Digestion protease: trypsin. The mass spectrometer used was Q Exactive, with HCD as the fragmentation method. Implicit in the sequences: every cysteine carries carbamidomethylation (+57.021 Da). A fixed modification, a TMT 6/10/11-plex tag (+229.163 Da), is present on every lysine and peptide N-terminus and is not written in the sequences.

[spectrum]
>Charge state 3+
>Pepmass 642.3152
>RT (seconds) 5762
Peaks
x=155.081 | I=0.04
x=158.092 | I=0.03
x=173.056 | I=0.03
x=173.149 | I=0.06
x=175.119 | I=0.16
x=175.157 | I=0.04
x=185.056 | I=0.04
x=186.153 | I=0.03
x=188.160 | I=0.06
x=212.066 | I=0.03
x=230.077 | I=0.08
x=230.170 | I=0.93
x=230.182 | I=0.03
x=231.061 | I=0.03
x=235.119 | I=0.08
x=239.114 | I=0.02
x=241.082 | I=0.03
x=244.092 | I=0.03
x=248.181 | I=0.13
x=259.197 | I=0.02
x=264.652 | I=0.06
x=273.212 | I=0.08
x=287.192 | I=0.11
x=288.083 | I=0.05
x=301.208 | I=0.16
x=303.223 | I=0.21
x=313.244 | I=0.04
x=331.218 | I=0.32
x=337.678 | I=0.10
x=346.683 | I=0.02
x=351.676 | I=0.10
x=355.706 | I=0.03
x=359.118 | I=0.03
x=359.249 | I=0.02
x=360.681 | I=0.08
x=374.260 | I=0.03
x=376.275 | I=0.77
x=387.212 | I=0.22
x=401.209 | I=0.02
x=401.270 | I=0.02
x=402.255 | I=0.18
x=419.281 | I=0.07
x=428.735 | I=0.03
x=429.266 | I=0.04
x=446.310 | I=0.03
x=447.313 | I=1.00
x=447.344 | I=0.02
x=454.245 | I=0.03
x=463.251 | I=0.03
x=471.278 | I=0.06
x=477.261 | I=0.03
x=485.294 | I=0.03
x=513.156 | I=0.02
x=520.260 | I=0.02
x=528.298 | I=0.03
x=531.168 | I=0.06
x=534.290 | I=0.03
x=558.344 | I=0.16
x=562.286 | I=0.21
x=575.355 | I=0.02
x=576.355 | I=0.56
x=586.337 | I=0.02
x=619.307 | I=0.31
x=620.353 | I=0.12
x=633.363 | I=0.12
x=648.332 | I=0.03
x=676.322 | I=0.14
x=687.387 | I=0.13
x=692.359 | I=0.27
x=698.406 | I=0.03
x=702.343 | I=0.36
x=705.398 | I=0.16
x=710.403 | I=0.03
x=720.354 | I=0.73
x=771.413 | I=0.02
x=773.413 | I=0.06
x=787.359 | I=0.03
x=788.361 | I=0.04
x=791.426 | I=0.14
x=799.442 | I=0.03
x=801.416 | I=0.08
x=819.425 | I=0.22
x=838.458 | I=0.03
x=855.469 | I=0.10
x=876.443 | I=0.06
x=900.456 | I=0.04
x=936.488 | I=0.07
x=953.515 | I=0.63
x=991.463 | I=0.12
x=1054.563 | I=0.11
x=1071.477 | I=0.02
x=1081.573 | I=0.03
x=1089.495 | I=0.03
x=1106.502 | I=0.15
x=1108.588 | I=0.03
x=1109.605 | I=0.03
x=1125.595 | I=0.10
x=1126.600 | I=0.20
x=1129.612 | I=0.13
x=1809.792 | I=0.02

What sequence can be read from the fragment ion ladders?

Precursor at m/z 642.3152 and 3+, hence neutral mass 1923.924 Da.

y fragments, read from the C-terminus, starting with one water and one proton (19.018):
y1 376.275: +357.257 = K(+229.16)
y2 447.313: +71.038 = A
y3 576.355: +129.042 = E
y4 705.398: +129.043 = E
From: last y ion; to: whole peptide (MH+); difference: 1219.53 = residues left unassigned

b series, read from the N-terminus, starting from a proton (1.007):
b1 301.208: +300.201 = A with the terminal +229.16
b2 402.255: +101.047 = T
b3 562.286: +160.031 = C(+57.02)
b4 619.307: +57.021 = G
b5 720.354: +101.047 = T
b6 819.425: +99.071 = V
b7 876.443: +57.018 = G
b8 991.463: +115.020 = D
b9 1106.502: +115.039 = D

b 1106.502 plus y 705.398 differs from the neutral mass plus two protons by 114.04 = N

It matches ATCGTVGDDNEEAK, which is 1923.925 Da by calculation.

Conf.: high
Peaks accounted for: {"376.275": "y1", "447.313": "y2", "576.355": "y3", "705.398": "y4", "301.208": "b1", "402.255": "b2", "562.286": "b3", "619.307": "b4", "720.354": "b5", "819.425": "b6", "876.443": "b7", "991.463": "b8", "1106.502": "b9", "359.249": "y1-17", "558.344": "y3-18", "687.387": "y4-18", "1089.495": "y8-17", "702.343": "b5-18", "801.416": "b6-18", "273.212": "a1", "374.260": "a2", "534.290": "a3", "692.359": "a5", "791.426": "a6", "173.056": "internal GD", "230.077": "internal DN", "231.061": "internal DD", "244.092": "internal NE", "288.083": "internal GDD", "359.118": "internal DNE", "230.170": "intact tag"}
Another precursor seems to contribute: TPGPGAQSALR, charge 2, m/z 642.37; its peaks: y1 175.119, b3 485.294, b6 710.403, y8 799.442, b7 838.458, y10 953.515